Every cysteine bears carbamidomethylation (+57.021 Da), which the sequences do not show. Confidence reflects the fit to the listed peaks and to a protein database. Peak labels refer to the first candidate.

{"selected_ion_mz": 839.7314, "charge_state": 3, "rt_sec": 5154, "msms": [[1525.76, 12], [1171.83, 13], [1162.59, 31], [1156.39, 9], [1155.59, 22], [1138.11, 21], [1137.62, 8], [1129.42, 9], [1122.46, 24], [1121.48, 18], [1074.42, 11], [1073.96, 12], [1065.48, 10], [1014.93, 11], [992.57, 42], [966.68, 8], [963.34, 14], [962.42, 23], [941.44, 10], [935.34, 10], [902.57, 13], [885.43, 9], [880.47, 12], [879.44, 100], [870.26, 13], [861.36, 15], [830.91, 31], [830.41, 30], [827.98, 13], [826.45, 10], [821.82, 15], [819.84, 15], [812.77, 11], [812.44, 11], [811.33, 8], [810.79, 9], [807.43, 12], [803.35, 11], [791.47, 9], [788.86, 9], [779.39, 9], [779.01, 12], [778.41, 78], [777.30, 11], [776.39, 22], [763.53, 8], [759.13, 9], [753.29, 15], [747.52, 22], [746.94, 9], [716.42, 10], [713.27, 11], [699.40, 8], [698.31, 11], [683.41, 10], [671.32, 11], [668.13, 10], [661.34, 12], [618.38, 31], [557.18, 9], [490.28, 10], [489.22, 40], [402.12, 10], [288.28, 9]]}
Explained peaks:
mz,ion
288.28,y2 +LR
489.22,y4 +SN
618.38,y5 +E
778.41,y6 +C
879.44,y7 +T
992.57,y8 +L
1155.59,y9 +Y
1073.96,y18(2+)
1138.11,y19(2+) +Q
671.32,b6
1525.76,b13
763.53,b13(2+)
819.84,b14(2+) +L
1014.93,b17(2+) +TCE
941.44,b16-18(2+)
861.36,y7-18 or b15-18(2+)
490.28,y4+i
880.47,y7+i
Assignment: LEQGNETALKDYYLTCESNLR (confident)
Formula: C107H169N29O39S
Monoisotopic mass: 2516.1853 Da
Error: -5.1 ppm
Share of listed intensity explained: 43%
Backbone bonds with an ion: 10 of 20
Protein: Uncharacterized protein (AB1Y20_001598, A0AB34K876)
Organism: Prymnesium parvum
Neutral mass: 2516.172 Da
Residues whose order the peaks leave open: L1-E2, G4-E6, T7-Y12, S18-N19, L20-R21

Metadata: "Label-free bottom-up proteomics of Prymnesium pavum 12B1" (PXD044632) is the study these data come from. Taxonomy: Prymnesium parvum. Experimental condition: strain: 12B1; material: lyophilized cell pellet; extract: tryptic peptides (urea/SDS lysate). Cleavage enzyme: trypsin. Instrument and fragmentation method: Orbitrap Fusion, CID. Low-resolution MS/MS; allow 0.5 m/z on fragment masses.